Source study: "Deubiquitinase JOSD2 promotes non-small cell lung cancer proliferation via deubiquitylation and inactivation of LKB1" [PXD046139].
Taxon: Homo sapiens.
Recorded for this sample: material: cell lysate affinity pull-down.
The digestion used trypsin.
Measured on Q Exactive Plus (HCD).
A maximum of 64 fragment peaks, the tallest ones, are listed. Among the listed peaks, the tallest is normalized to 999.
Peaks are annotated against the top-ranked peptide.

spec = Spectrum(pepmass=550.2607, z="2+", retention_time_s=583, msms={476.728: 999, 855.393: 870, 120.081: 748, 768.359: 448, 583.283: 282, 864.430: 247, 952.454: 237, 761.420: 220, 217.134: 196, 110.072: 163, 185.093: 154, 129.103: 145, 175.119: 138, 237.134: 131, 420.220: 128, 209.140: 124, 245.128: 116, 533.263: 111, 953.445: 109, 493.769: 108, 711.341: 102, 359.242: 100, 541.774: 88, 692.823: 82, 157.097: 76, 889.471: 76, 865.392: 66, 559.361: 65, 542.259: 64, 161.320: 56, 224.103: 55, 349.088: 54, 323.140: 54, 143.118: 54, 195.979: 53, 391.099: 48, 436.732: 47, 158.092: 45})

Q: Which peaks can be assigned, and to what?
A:
476.728 → y9(2+)
855.393 → y8
120.081 → imm. F
768.359 → y7
583.283 → y5
952.454 → y9
217.134 → a2
185.093 → PS internal
175.119 → y1
420.220 → y4
245.128 → b2
711.341 → y6
157.097 → PS-CO internal
158.092 → y1-NH3

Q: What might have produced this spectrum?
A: FPSGQYASSR (high)

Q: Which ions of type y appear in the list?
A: y1, y4, y5, y6, y7, y8 and y9.